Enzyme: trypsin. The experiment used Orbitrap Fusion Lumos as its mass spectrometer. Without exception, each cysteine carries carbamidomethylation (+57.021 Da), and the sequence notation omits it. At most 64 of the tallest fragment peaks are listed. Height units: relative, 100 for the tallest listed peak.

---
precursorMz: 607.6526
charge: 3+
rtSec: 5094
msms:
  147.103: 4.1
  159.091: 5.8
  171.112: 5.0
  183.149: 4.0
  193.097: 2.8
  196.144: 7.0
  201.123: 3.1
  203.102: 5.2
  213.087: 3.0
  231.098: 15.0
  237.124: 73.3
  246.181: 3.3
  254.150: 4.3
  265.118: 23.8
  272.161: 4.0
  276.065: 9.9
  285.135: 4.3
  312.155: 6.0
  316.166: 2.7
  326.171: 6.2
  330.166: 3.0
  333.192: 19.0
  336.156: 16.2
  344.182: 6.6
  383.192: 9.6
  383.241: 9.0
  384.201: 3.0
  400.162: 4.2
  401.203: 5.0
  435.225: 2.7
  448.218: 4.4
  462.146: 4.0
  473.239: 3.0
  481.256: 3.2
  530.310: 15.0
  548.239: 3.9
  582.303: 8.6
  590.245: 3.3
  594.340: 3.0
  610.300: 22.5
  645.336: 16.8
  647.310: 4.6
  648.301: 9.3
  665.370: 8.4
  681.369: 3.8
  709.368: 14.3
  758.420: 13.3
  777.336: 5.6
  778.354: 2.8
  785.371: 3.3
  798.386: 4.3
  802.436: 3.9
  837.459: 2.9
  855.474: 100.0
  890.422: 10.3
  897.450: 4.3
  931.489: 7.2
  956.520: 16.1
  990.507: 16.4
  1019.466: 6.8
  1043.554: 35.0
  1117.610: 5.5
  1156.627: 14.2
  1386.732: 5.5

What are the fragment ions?
246.181 y2; 383.241 y3; 530.310 y4; 645.336 y5; 758.420 y6; 855.474 y7; 956.520 y8; 1043.554 y9; 1156.627 y10; 1386.732 y12; 265.118 b2; 336.156 b3; 435.225 b4; 837.459 y7-H2O; 647.310 b6-H2O; 237.124 a2; 171.112 internal AV; 201.123 internal VT; 203.102 internal TE-CO; 213.087 internal TE-H2O; 231.098 internal TE; 254.150 internal AVT-H2O; 272.161 internal AVT; 285.135 internal FH; 312.155 internal VTE-H2O; 326.171 internal PLD; 330.166 internal VTE; 344.182 internal TEL; 384.201 internal FHV; 400.162 internal DFH; 401.203 internal AVTE; 473.239 internal PLDF; 610.300 internal PLDFH; 709.368 internal PLDFHV

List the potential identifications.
{"TYAVTELSTPLDFHVK": "high"}

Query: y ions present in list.
y2, y3, y4, y5, y6, y7, y8, y9, y10 and y12.

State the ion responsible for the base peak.
m/z 855.474 represents y7, namely the last 7 residues (PLDFHVK), charge 1+.

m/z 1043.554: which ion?
The signal at m/z 1043.554 is annotated y9: the last 9 residues (STPLDFHVK), charge 1+.